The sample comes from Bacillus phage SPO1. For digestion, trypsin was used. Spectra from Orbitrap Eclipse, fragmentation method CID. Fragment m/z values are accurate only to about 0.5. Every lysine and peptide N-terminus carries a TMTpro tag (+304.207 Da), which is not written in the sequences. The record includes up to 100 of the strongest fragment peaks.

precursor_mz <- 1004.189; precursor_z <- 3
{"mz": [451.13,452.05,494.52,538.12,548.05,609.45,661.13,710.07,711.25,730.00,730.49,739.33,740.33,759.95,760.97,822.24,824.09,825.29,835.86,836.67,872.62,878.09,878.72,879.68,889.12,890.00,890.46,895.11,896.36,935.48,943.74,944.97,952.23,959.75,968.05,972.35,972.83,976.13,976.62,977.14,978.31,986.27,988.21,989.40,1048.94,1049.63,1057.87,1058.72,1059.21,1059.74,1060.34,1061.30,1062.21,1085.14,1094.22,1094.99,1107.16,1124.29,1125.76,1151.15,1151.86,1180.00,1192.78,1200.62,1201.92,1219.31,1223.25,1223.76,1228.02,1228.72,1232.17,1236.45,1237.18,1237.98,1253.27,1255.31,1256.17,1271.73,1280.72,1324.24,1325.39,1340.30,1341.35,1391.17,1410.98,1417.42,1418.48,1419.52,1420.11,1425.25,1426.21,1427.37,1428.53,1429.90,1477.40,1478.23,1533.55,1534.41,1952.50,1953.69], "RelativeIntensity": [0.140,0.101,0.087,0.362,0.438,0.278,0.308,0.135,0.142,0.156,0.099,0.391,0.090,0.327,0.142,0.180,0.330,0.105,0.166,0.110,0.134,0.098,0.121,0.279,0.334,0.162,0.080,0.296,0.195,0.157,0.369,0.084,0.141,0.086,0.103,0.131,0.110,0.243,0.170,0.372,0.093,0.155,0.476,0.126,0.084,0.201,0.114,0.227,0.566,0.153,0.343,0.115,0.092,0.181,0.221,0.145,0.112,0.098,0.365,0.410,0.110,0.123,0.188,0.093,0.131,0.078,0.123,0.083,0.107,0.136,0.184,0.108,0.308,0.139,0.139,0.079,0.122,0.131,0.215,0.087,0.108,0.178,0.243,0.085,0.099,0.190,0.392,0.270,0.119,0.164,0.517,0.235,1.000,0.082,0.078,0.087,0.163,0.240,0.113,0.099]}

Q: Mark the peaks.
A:
- 451.13: y1
- 538.12: y2
- 710.07: y4
- 824.09: y5
- 895.11: y6
- 1124.29: y8
- 1253.27: y9
- 1340.30: y10
- 1477.40: y11
- 739.33: y11²⁺
- 976.13: y15²⁺
- 1125.76: y18²⁺
- 1232.17: y20²⁺
- 1325.39: y22²⁺
- 548.05: b3
- 661.13: b4
- 759.95: b5
- 889.12: b6
- 988.21: b7
- 1059.21: b8
- 1255.31: b10
- 1418.48: b11
- 1533.55: b12
- 835.86: b13²⁺
- 943.74: b15²⁺
- 1058.72: b17²⁺
- 1094.22: b18²⁺
- 1151.15: b19²⁺
- 1237.18: b21²⁺
- 1228.02: b21-H2O²⁺
- 878.09: y13²⁺ or y6-NH3
- 760.97: b5 isotope
- 825.29: y5 isotope
- 890.00: b6 isotope
- 989.40: b7 isotope
- 1419.52: b11 isotope
- 1478.23: y11 isotope

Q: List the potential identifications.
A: GADLVEVAPVYDHSEQTANTASK
Match probability: 0.99

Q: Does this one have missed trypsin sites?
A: None were missed.